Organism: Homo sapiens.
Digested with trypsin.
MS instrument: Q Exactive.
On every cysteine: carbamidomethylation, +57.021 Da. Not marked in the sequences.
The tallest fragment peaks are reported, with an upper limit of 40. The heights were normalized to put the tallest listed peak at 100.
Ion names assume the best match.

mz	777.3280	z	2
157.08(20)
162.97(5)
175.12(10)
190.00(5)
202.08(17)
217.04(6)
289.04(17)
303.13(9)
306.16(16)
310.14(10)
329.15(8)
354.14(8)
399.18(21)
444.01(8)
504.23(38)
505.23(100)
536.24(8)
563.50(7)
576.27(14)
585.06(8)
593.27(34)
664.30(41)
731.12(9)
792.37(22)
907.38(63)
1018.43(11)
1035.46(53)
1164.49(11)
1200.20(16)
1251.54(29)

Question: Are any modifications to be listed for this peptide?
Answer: Nope.

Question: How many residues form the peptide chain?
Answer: It has 14 residues.

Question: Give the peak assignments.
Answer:
175.12  y1
306.16  y2
536.24  y4
593.27  y5
664.30  y6
792.37  y7
907.38  y8
1035.46  y9
1164.49  y10
1251.54  y11
202.08  b2
303.13  b3

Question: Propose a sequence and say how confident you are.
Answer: SNTSEQDQAGTEMR [99%]

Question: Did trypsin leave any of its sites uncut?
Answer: There are none.

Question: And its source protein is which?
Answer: Cingulin-like protein 1 (CGNL1, Q0VF96), residues 810 to 823.

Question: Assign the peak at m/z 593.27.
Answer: m/z 593.27 corresponds to y5, i.e. the last 5 residues (GTEMR), charge 1+.

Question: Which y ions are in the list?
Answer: y1, y2, y4, y5, y6, y7, y8, y9, y10 and y11.